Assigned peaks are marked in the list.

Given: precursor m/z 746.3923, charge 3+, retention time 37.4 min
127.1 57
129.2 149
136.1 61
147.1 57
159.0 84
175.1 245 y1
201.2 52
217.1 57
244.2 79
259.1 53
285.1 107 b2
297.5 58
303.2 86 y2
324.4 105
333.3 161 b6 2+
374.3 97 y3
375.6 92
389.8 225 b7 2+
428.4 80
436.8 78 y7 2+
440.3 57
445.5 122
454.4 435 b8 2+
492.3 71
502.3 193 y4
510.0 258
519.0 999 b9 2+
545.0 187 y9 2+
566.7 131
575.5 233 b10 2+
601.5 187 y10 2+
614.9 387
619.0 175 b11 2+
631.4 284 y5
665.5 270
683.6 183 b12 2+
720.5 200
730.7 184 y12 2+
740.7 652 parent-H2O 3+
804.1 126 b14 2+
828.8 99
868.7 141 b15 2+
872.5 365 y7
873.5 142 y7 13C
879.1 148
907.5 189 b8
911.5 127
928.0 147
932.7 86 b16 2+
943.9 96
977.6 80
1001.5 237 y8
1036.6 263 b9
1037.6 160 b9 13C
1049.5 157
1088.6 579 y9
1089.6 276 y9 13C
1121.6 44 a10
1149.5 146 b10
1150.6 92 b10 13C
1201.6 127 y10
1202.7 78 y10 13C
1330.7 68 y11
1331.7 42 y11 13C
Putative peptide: QRHATALEELSEQLEQAKR - 99%
Elemental formula: C93H157N31O33 | Calculated mass: 2236.1560 Da | Protein match: Myosin-10 (Myh10, Q61879) | Organism: Mus musculus

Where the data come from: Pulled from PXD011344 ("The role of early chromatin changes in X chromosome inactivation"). The sample material stems from Mus musculus. Recorded for this sample: strain: TX1072 female embryonic stem cell line or derived clone; material: embryonic stem cell nuclear extract; extract: anti-FLAG immunoprecipitation, on-bead digest. Enzyme used for proteolysis: trypsin. Recorded with HCD fragmentation (instrument: Orbitrap Fusion). Fragments were measured at unit resolution, so match them within 0.5 m/z.